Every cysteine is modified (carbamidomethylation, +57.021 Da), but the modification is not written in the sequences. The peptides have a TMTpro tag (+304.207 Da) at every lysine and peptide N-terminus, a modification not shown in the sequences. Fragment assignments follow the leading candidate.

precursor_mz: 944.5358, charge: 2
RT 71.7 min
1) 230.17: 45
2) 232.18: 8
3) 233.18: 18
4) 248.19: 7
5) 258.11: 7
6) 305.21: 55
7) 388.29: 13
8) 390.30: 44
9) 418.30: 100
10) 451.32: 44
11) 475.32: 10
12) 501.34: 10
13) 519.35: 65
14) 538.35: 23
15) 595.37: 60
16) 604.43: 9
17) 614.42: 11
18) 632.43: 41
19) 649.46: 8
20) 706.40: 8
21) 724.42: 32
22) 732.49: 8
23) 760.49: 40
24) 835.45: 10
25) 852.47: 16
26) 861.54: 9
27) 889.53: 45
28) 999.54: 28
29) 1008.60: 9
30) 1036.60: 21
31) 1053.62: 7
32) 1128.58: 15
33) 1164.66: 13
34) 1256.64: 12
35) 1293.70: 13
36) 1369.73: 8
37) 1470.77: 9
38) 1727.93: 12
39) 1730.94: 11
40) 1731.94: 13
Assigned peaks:
* 258.11 = int. QE
* 305.21 = intact tag
* 390.30 = a1
* 418.30 = b1
* 451.32 = y1
* 501.34 = b2-H2O
* 519.35 = b2
* 538.35 = y2
* 595.37 = y3
* 604.43 = a3
* 614.42 = b3-H2O
* 632.43 = b3
* 706.40 = y4-H2O
* 724.42 = y4
* 732.49 = a4
* 760.49 = b4
* 835.45 = y5-NH3
* 852.47 = y5
* 861.54 = a5
* 889.53 = b5
* 999.54 = y6
* 1008.60 = a6
* 1036.60 = b6
* 1128.58 = y7
* 1164.66 = b7
* 1256.64 = y8
* 1293.70 = b8
* 1369.73 = y9
* 1470.77 = y10
Sequences that fit:
1) LTLQEFQEGSK - near certain, 99%
Mods: only the fixed ones
Elemental formula: C72[13C]14H140N16[15N]4O26
Monoisotopic mass: 1887.0599 Da
Bonds covered: 10 of 10
Protein match: Neuronal calcium sensor 1 (Ncs1, P62168)
Location: 164-174
Taxon: Rattus norvegicus
Neutral mass: 1887.057 Da

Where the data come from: The specimen is from Rattus norvegicus. Sample details: material: whole brain. Digestion was done with trypsin. Which instrument and fragmentation? Orbitrap Fusion and HCD.